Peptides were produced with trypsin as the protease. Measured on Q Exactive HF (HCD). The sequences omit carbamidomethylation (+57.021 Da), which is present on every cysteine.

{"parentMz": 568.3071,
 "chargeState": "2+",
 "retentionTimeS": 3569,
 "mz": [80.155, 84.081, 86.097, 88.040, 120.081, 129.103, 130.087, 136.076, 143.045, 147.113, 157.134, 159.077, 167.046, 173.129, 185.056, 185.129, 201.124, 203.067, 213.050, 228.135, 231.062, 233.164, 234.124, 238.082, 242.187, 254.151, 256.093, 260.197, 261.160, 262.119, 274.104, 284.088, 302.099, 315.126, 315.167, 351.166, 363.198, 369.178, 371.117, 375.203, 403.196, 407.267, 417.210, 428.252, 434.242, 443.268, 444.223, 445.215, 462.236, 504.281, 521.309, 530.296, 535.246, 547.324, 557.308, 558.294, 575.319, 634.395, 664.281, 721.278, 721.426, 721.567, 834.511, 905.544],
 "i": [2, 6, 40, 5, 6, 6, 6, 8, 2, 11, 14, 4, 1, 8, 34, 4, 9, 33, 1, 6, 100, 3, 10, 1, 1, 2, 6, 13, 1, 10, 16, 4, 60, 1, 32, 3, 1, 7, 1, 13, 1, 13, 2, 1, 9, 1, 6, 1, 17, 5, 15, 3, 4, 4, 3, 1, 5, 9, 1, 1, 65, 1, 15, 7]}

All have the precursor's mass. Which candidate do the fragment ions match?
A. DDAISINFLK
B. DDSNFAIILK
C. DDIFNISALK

A. Tally of matched b and y ions: 10 for A, 4 for B and 4 for C.

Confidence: 0.99
Assigned peaks: immonium K-NH3 = 84.081, immonium L/I = 86.097, a1 = 88.040, immonium F = 120.081, y1-H2O = 129.103, y1-NH3 = 130.087, y1 = 147.113, internal AI-CO = 157.134, internal IS-CO = 173.129, internal AI = 185.129, internal IS = 201.124, a2 = 203.067, b2-H2O = 213.050, internal IN = 228.135, b2 = 231.062, internal FL-CO = 233.164, internal NF-CO = 234.124, y2-H2O = 242.187, y2 = 260.197, internal FL = 261.160, internal NF = 262.119, a3 = 274.104, b3-H2O = 284.088, b3 = 302.099, internal SIN = 315.167, internal INF = 375.203, y3 = 407.267, internal ISIN = 428.252, internal SINF = 462.236, y4-NH3 = 504.281, y4 = 521.309, y5 = 634.395, y6 = 721.426, y7 = 834.511, y8 = 905.544